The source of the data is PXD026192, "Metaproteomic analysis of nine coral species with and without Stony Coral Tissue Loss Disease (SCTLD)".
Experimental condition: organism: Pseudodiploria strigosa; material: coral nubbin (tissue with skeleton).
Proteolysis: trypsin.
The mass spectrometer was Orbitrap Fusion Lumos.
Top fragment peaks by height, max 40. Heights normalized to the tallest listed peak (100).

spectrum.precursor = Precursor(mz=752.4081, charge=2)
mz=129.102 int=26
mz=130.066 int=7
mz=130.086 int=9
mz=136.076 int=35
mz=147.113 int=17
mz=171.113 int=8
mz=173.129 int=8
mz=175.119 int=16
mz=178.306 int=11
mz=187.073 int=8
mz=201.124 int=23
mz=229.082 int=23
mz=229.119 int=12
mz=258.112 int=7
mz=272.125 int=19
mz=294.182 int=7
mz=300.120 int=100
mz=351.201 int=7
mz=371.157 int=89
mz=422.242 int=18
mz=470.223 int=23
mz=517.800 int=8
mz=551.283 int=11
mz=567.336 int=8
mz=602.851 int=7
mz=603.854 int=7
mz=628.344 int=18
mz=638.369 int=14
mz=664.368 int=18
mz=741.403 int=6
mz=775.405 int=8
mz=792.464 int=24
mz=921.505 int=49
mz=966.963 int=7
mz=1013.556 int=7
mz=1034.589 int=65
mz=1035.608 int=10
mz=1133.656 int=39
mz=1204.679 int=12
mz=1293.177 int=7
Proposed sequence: (+42.01)-ADAAVIEKLEAGFK (confidence 99%)
Modified residues: acetylation on the N-terminus
Precursor mass error: +2.4 ppm
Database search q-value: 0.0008
Observed mass: 1502.802 Da
Order taken from the database: A1-D2
Fragment matches: 129.102 is y1-H2O, 130.086 is y1-NH3, 147.113 is y1, 171.113 is internal-AV, 187.073 is internal-DA, 229.082 is b2, 272.125 is a3, 294.182 is y2, 300.120 is b3, 351.201 is y3, 371.157 is b4, 422.242 is y4, 470.223 is b5, 517.800 is y9++, 551.283 is y5, 567.336 is y10++, 602.851 is y11++, 638.369 is y12++, 664.368 is y6, 792.464 is y7, 921.505 is y8, 1034.589 is y9, 1133.656 is y10